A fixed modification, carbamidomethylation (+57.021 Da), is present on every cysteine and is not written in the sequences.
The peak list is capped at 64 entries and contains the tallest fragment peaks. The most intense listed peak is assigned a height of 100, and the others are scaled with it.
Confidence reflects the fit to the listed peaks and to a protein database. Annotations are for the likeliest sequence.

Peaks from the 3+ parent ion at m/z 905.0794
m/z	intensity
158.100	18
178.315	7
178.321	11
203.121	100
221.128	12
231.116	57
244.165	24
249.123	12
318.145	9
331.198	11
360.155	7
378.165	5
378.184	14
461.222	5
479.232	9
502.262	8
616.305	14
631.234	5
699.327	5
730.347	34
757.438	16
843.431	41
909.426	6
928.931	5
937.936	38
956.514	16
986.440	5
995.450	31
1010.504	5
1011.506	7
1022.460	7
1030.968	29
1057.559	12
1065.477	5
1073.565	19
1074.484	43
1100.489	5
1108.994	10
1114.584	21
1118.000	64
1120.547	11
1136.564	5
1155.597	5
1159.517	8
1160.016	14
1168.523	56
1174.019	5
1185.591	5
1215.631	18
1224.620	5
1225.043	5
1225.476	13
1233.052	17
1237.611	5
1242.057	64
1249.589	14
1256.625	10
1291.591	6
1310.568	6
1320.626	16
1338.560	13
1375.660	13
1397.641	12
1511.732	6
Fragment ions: none
Ranking: not identified

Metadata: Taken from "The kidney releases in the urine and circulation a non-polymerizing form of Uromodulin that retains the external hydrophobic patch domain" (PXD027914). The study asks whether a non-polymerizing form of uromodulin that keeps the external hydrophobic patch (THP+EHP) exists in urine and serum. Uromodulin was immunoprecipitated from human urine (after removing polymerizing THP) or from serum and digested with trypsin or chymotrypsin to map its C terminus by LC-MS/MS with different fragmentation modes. The sample: organism: Homo sapiens; method: Orbitrap Fusion Lumos, trypsin digest, EThcD. Digest: trypsin. The fragments were produced by HCD.